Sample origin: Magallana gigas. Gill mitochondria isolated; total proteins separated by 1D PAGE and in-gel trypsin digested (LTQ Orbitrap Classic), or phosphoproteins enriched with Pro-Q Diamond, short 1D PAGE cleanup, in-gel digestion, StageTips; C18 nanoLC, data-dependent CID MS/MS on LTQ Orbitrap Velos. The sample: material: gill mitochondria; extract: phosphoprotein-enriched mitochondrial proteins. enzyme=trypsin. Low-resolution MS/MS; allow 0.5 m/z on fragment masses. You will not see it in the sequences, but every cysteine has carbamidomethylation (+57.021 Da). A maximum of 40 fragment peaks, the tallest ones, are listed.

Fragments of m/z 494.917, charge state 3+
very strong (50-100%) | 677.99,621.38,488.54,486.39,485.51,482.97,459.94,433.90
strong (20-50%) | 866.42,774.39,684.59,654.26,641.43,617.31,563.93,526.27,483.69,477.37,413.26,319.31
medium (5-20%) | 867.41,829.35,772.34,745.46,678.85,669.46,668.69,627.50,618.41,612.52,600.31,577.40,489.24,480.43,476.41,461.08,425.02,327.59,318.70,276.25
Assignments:
276.25 y2
413.26 y3
433.90 y7 2+
526.27 y4
563.93 y9 2+
600.31 b5-NH3
617.31 b5
618.41 b5 isotope
621.38 y10 2+
654.26 y5
677.99 y11 2+
829.35 b7
866.42 y7
867.41 y7 isotope
Best match: KLDMEPDQLHTR [very strong]
Modifications: none | Elemental formula: C62H103N19O21S | Monoisotopic mass: 1481.7297 Da | Bond coverage: 8 of 11 | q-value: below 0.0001 | Precursor neutral mass: 1481.729 Da